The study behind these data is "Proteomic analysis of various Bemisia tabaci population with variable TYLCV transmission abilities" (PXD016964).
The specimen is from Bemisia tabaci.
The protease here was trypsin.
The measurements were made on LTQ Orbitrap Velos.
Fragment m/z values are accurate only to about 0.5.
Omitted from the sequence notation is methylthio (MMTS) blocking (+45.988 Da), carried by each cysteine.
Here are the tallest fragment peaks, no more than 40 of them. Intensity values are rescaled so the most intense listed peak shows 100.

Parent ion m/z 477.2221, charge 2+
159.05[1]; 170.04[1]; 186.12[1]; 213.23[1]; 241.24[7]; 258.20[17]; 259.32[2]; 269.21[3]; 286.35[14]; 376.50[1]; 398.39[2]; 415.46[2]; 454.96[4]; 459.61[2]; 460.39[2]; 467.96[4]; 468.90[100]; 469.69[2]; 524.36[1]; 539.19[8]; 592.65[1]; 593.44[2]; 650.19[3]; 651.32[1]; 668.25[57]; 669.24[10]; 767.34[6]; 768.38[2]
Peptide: WVEYNDK
Confidence: 99%
Formula: C44H60N10O14 | Calculated mass: 952.4290 Da | Error: +0.6 ppm | Explained intensity: 47% | Bonds covered: 3 of 6 | Protein: NADH dehydrogenase [ubiquinone] 1 alpha subcomplex subunit 12 (BEMITA_LOCUS13221, A0A9P0AN83) | Residues: 63-69 | Taxon: Bemisia tabaci | Observed mass: 952.430 Da
Identified fragments: 258.20 a2, 269.21 b2-NH3, 286.35 b2, 415.46 b3, 539.19 y4, 650.19 y5-H2O, 668.25 y5, 669.24 y5 isotope, 767.34 y6, 768.38 y6 isotope